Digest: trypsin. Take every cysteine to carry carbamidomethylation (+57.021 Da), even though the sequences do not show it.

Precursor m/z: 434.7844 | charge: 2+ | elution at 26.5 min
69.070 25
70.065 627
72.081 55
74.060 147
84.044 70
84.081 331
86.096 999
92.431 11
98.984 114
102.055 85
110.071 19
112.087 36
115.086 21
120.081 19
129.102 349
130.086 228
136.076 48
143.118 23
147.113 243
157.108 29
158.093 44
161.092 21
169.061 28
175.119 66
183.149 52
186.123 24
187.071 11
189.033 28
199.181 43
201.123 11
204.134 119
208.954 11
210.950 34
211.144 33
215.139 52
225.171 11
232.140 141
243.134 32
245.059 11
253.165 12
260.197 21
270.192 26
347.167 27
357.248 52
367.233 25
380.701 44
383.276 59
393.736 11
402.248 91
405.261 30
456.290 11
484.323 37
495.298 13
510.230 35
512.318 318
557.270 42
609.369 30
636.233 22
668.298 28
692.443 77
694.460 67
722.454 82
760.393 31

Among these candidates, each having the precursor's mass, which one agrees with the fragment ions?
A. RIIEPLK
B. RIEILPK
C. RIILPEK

A = RIIEPLK. Matched b and y fragment ions: 8 for A, 5 for B and 4 for C.

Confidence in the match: 0.98
What each peak is:
- 70.065: immonium P
- 84.044: immonium E-H2O
- 84.081: immonium K-NH3
- 86.096: immonium L/I
- 102.055: immonium E
- 112.087: immonium R-NH3
- 129.102: y1-H2O+
- 130.086: y1-NH3+
- 147.113: y1+
- 183.149: int. PL-CO
- 211.144: int. PL
- 215.139: int. IE-CO
- 243.134: int. IE
- 253.165: b2-NH3+
- 260.197: y2+
- 270.192: b2+
- 357.248: y3+
- 383.276: b3+
- 484.323: a4+
- 495.298: b4-NH3+
- 512.318: b4+
- 609.369: b5+
- 694.460: a6+
- 722.454: b6+